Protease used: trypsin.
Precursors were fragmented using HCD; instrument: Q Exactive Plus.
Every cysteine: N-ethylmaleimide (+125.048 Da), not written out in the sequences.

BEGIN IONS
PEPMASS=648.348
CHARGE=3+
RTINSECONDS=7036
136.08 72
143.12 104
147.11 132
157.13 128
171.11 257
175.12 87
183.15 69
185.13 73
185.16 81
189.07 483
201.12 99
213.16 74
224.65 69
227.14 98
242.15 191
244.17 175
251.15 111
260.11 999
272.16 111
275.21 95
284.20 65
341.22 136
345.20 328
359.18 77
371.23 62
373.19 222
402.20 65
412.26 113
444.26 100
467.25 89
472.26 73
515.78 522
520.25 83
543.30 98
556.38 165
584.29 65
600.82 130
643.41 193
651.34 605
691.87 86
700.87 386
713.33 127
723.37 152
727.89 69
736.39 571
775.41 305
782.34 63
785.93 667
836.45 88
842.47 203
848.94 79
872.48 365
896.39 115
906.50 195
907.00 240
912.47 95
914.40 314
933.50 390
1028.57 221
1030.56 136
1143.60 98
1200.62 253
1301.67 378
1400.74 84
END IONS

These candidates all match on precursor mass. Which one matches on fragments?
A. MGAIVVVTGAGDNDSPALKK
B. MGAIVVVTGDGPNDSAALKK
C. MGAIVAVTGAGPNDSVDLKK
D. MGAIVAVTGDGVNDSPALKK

Which one? D, MGAIVAVTGDGVNDSPALKK. How many b and y ions match? 13 for A, 10 for B, 18 for C and 22 for D.

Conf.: 0.99
Matched peaks: 147.11 is y1 +K | 275.21 is y2 +K | 556.38 is y5 +PAL | 643.41 is y6 +S | 872.48 is y8 +ND | 1028.57 is y10 +GV | 1143.60 is y11 +D | 1200.62 is y12 +G | 600.82 is y12^2+ | 1301.67 is y13 +T | 651.34 is y13^2+ | 1400.74 is y14 +V | 700.87 is y14^2+ | 736.39 is y15^2+ +A | 785.93 is y16^2+ +V | 842.47 is y17^2+ +I | 906.50 is y19^2+ +GA | 189.07 is b2 +MG | 260.11 is b3 +A | 373.19 is b4 +I | 472.26 is b5 +V | 543.30 is b6 +A | 691.87 is y14-18^2+ | 345.20 is a4 | 444.26 is a5 | 143.12 is int VA-28 | 157.13 is int AI-28 | 171.11 is int VA | 185.13 is int AI | 185.16 is int IV-28 | 201.12 is int VT | 213.16 is int IV | 242.15 is int GAI | 272.16 is int AVT | 284.20 is int AIV | 341.22 is int GAIV | 371.23 is int VAVT | 907.00 is y19^2+ isotope